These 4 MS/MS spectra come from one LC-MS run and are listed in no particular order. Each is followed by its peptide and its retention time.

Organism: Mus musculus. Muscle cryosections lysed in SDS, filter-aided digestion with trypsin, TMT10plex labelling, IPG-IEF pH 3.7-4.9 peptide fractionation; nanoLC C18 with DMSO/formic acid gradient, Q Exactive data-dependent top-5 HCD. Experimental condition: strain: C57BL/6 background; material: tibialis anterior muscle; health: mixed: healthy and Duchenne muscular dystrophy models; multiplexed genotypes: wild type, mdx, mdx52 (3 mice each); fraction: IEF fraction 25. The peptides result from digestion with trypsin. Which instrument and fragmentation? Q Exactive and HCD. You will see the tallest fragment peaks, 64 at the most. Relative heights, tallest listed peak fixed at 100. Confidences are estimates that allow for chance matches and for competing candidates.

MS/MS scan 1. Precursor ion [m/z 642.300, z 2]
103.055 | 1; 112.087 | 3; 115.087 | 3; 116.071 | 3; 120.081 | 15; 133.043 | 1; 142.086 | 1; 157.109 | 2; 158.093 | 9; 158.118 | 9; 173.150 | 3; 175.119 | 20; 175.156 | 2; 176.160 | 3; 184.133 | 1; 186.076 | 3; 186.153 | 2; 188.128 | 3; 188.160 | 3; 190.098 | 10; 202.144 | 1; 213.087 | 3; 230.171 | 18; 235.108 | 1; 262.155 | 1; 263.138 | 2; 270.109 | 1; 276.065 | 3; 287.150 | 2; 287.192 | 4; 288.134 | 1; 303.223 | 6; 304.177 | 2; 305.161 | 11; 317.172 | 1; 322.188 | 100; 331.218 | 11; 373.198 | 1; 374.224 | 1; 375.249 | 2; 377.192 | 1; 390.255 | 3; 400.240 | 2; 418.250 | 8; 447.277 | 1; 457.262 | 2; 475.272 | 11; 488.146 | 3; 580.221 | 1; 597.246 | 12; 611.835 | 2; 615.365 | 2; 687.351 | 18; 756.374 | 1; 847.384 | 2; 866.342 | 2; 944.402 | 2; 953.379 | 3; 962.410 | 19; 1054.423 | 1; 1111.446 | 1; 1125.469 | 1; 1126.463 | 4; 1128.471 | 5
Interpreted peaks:
y1+ +R 175.119
y2+ +F 322.188
y4+ +C[+57.0215]N[+0.9840] 597.246
y7+ +GPD 866.342
y8+ +S 953.379
b1+ +[+229.1629]-T 331.218
b2+ +S 418.250
b3+ +G 475.272
b5+ +PD 687.351
b6+ +C[+57.0215] 847.384
b7+ +N[+0.9840] 962.410
y1-H2O+ 157.109
y1-NH3+ 158.093
y2-H2O+ 304.177
y2-NH3+ 305.161
y4-NH3+ 580.221
b2-H2O+ 400.240
b3-H2O+ 457.262
b7-H2O+ 944.402
a1+ 303.223
a2+ 390.255
a3+ 447.277
int(PD) 213.087
int(GPD) 270.109
int(DC[+57.0215]) 276.065
int(PDC[+57.0215]N[+0.9840]) 488.146
Imm-R-NH3 112.087
Imm-F 120.081
Imm-C(cam) 133.043
intact tag 230.171
Peptide: [+229.1629]-TSGPDC[+57.0215]N[+0.9840]FR, near certain
Retention time: 23.3 min

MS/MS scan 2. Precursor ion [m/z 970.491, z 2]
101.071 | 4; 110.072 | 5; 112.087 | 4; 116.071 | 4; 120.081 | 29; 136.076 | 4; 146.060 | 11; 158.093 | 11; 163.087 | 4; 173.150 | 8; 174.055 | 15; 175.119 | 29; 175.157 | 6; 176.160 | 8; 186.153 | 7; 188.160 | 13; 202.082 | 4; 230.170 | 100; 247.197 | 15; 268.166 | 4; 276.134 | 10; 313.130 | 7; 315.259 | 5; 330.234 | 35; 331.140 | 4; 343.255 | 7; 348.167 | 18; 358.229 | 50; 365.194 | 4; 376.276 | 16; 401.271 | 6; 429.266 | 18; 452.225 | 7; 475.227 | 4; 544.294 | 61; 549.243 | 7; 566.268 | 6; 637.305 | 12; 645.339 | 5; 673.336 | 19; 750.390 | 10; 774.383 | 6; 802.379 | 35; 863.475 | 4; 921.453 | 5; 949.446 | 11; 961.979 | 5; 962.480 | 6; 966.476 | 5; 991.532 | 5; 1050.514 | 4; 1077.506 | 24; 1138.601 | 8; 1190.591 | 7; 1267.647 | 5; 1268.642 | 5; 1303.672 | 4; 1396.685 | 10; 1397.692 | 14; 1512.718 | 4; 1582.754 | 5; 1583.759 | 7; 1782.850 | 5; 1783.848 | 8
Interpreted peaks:
y1+ +R 175.119
y2+ +W[+3.9949] 365.194
y3+ +S 452.225
y4+ +N 566.268
y5+ +A 637.305
y6+ +L 750.390
y7+ +I 863.475
y8+ +Q 991.532
y9+ +F 1138.601
y10+ +E 1267.647
y11+ +E 1396.685
y13+ +AD 1582.754
b1+ +[+229.1629]-Q 358.229
b2+ +A 429.266
b3+ +D 544.294
b4+ +E 673.336
b5+ +E 802.379
b6+ +F 949.446
b7+ +Q 1077.506
b8+ +I 1190.591
b9+ +L 1303.672
y1-NH3+ 158.093
y2-NH3+ 348.167
y4-NH3+ 549.243
a1+ 330.234
a2+ 401.271
a4+ 645.339
a5+ 774.383
a6+ 921.453
precursor-NH3++ 961.979
int(NS) 202.082
int(FQ) 276.134
Imm-Q 101.071
Imm-R-NH3 112.087
Imm-F 120.081
intact tag 230.170
precursor-NH3++ iso1 962.480
y10+ iso1 1268.642
y11+ iso1 1397.692
y13+ iso1 1583.759
Peptide: [+229.1629]-QADEEFQILANSW[+3.9949]R, very likely
Retention time: 54.8 min

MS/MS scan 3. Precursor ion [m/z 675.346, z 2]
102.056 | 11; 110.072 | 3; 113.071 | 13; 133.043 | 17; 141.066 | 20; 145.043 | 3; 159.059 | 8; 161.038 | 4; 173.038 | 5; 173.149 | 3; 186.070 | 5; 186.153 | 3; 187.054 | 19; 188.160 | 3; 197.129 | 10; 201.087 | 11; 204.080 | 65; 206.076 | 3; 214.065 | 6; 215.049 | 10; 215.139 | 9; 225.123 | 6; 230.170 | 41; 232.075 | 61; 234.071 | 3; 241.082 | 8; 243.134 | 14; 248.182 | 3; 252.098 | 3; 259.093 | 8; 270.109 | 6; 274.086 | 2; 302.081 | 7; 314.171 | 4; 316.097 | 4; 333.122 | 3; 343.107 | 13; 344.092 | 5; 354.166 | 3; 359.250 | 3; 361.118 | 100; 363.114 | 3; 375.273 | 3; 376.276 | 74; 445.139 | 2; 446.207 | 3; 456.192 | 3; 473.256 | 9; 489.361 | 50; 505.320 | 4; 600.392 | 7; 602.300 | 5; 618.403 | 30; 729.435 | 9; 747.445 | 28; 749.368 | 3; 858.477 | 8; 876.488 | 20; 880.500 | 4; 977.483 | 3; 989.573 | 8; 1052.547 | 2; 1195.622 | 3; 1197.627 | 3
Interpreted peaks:
y1+ +K[+229.1629] 376.276
y2+ +L 489.361
y3+ +E 618.403
y4+ +E 747.445
y5+ +E 876.488
y6+ +L 989.573
b2+ +C[+57.0215]A 232.075
b3+ +E 361.118
y1-NH3+ 359.250
y3-H2O+ 600.392
y4-H2O+ 729.435
y5-H2O+ 858.477
b2-H2O+ 214.065
b3-H2O+ 343.107
b4-H2O+ 456.192
a1+ 133.043
a2+ 204.080
a3+ 333.122
int(AE) 201.087
int(EL-CO) 215.139
int(EL-H2O) 225.123
int(EE-H2O) 241.082
int(EL) 243.134
int(EE) 259.093
int(AEL) 314.171
Imm-E 102.056
intact tag 230.170
Peptide: C[+57.0215]AELEEELK[+229.1629], near certain
Retention time: 34.7 min

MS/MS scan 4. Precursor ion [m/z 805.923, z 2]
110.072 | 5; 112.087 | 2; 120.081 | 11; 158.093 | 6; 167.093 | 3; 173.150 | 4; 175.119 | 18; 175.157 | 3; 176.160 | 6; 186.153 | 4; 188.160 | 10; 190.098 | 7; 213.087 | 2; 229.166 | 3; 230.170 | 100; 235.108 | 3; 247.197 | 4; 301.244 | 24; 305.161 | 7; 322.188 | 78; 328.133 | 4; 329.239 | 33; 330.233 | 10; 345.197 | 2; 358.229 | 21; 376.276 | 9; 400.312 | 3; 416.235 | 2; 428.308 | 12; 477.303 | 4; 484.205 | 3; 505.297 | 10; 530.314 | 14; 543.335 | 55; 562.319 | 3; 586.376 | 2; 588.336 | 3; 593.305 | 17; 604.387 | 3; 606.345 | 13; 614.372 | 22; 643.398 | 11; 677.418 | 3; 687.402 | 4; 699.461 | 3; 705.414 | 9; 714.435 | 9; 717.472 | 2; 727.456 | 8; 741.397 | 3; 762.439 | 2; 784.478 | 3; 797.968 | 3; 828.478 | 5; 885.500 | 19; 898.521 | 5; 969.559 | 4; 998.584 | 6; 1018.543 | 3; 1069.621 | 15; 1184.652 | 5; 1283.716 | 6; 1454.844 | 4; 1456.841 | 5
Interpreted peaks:
y1+ +R 175.119
y2+ +F 322.188
y5+ +GVD 593.305
b1+ +[+229.1629]-Q 358.229
b2+ +F 505.297
b3+ +T 606.345
b4+ +V 705.414
b7+ +TPD 1018.543
y1-NH3+ 158.093
y2-NH3+ 305.161
b3-H2O+ 588.336
b4-H2O+ 687.402
b6-H2O+ 885.500
a1+ 330.233
a2+ 477.303
a4+ 677.418
int(PDGVD) 484.205
Imm-R-NH3 112.087
Imm-F 120.081
intact tag 230.170
Peptide: [+229.1629]-QFTVTPDGVDFR, near certain
Retention time: 50.4 min